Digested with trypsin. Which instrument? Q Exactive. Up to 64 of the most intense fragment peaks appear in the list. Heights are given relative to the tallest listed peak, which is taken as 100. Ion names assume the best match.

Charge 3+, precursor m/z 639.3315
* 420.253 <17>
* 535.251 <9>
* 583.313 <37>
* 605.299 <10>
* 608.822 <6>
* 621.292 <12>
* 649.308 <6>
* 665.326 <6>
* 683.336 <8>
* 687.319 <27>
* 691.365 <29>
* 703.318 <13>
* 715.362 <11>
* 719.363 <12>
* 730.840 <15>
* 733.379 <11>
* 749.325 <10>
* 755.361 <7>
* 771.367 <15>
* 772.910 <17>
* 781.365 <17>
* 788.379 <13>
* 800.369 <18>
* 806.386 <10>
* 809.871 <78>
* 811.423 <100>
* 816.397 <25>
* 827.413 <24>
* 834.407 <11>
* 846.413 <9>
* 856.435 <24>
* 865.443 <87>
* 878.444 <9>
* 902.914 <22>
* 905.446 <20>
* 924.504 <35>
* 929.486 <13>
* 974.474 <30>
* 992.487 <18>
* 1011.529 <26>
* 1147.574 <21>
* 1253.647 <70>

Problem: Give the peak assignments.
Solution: y4 = 420.253, y5 +Y = 583.313, y7 +LD = 811.423, y8 +L = 924.504, y9 +S = 1011.529, y12 +GNA = 1253.647, y13++ +K = 691.365, y14++ +Y = 772.910, y16++ +NA = 865.443, b5 = 535.251, b8 +KGN = 834.407, b9 +A = 905.446, b10 +S = 992.487, y16-H2O++ = 856.435, b8-H2O = 816.397, b10-H2O = 974.474

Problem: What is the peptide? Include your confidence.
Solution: SVNAYKGNASLLDYTATK - 99%

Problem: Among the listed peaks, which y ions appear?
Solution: y4, y5, y7, y8, y9, y12, y13, y14 and y16.

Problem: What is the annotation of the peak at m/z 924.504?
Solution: m/z 924.504 corresponds to y8, i.e. the last 8 residues (LLDYTATK), charge 1+.

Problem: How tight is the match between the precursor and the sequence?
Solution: Calc. m/z 639.3302, error +2.1 ppm.

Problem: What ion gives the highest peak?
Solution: For m/z 811.423, the assignment is y7: the last 7 residues (LDYTATK), charge 1+.